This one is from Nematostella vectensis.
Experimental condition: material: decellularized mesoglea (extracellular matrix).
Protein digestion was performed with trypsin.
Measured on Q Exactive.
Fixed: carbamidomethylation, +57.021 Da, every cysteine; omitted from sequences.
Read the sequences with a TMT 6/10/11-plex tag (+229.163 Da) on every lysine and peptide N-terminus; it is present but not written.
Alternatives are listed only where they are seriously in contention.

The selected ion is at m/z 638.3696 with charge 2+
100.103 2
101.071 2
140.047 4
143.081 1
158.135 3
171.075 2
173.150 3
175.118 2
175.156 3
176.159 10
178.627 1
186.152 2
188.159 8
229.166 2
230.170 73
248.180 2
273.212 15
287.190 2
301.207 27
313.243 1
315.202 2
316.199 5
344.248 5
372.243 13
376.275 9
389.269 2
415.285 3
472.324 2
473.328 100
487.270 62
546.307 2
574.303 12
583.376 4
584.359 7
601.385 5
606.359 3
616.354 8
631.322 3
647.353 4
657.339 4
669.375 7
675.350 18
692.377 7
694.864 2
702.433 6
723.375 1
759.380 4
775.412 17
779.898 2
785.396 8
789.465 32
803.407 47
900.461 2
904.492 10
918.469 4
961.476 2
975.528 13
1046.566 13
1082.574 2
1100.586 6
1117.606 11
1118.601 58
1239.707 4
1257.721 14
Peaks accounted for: 101.07 imm. Q, 230.17 cleaved tag, 273.21 a1, 301.21 b1, 344.25 a2, 372.24 b2, 376.28 y1, 473.33 y2, 487.27 b3, 546.31 a4, 574.30 b4, 583.38 y3-18, 584.36 y3-17, 601.39 y3, 647.35 a5, 657.34 b5-18, 675.35 b5, 702.43 y4, 775.41 a6, 785.40 b6-18, 789.47 y5, 803.41 b6, 900.46 b7, 904.49 y6, 975.53 y7
What it could be:
1. AADSTQPK: 0.99
Modified residues: only the fixed ones
Backbone bonds with an ion: 7 of 7
From protein: Uncharacterized protein (NEMVEDRAFT_v1g247082, A7SSA0)
Location: 672-679
Measured neutral mass: 1274.725 Da
Stretches of unproven order: none